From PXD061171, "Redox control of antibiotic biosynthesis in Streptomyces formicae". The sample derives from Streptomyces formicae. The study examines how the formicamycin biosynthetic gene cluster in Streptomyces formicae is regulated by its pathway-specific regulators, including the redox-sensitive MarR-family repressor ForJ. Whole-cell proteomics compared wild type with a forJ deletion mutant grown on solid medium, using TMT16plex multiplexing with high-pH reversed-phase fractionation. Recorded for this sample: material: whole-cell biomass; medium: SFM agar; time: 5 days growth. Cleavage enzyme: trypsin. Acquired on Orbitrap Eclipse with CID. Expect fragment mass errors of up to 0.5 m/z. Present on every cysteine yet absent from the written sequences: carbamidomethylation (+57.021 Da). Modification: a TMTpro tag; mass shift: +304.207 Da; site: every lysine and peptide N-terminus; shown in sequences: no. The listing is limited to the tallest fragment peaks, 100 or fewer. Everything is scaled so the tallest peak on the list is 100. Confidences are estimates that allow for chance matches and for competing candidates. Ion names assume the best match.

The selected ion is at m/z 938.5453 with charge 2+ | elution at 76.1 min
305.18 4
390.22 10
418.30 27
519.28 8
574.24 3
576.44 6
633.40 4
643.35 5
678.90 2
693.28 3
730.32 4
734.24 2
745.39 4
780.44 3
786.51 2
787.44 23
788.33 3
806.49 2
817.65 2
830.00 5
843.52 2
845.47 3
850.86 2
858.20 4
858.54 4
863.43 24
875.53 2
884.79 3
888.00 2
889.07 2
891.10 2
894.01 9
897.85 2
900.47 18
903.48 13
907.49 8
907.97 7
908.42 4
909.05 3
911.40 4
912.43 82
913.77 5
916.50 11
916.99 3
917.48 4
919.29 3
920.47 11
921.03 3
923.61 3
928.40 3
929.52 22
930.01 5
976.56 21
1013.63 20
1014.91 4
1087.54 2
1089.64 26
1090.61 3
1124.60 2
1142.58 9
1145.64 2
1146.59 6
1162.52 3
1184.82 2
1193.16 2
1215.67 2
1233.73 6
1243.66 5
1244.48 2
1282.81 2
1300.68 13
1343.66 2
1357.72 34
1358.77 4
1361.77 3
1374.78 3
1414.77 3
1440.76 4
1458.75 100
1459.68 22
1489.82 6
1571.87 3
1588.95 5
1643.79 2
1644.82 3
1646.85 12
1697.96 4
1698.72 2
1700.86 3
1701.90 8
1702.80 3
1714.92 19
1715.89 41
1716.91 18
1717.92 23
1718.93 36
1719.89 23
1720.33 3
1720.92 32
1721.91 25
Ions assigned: y5 = 643.35; y6 +S = 730.32; y7 +G = 787.44; y8 +L = 900.47; y9 +L = 1013.63; y10 +E = 1142.58; y11 +T = 1243.66; y12 +G = 1300.68; y13 +G = 1357.72; y14 +T = 1458.75; b1 +I = 418.30; b2 +T = 519.28; b3 +G = 576.44; b4 +G = 633.40; b6 +TE = 863.43; b7 +L = 976.56; b8 +L = 1089.64; b9 +G = 1146.59; b10 +S = 1233.73; b11 +Q = 1361.77; b12 +Q = 1489.82; b13 +V = 1588.95; b14 +L = 1701.90; y10-H2O = 1124.60; y14-H2O = 1440.76; b6-H2O = 845.47; b10-H2O = 1215.67; b11-H2O = 1343.66; b13-NH3 = 1571.87; a1 = 390.22; precursor-H2O 2+ = 929.52; y7 iso1 = 788.33; b8 iso1 = 1090.61; y11 iso1 = 1244.48; y13 iso1 = 1358.77; y14 iso1 = 1459.68; b14 iso1 = 1702.80
Sequence: ITGGTELLGSQQVLR [0.99]
Error: +0.5 ppm
Share of listed intensity explained: 48%
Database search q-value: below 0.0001
Protein match: Phosphoenolpyruvate carboxylase (ppc, A0A291Q9V6)
Residues: 846-860
Order not fixed by the main ion series: none